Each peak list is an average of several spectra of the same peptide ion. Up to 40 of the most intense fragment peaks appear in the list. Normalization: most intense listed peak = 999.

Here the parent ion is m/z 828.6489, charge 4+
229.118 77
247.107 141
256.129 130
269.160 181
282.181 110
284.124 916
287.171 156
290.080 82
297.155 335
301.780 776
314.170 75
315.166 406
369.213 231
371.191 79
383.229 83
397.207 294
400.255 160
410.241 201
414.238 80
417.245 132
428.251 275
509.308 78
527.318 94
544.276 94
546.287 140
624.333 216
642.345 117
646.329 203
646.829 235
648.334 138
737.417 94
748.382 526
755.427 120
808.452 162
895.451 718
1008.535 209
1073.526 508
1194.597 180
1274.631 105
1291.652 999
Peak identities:
1291.652 y12
284.124 PGE internal
895.451 y8
748.382 y7
315.166 b4
297.155 b4-H2O
397.207 PGEI internal
428.251 b5
646.829 y12²⁺+i
624.333 b7-H2O
1008.535 y9
646.329 y12²⁺
410.241 b5-H2O
1194.597 y11
808.452 b9-H2O
400.255 a5
287.171 a4
546.287 y5
417.245 y4
755.427 b8
642.345 b7
1274.631 y12-NH3
737.417 b8-H2O
527.318 b6
544.276 PGEIF internal
290.080 C[+57.0215]E internal
371.191 DLAA internal
509.308 b6-H2O
229.118 DL internal
Putative IDs:
1. AGSVIVDLAAQN[+0.9840]GGNC[+57.0215]EYTVPGEIFTTENGVK | moderate, 75%
2. AGSVIVDLAAQNGGN[+0.9840]C[+57.0215]EYTVPGEIFTTENGVK | very weak, 15%
Localization is not certain.

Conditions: Sample species: Escherichia coli. Fragmented using HCD.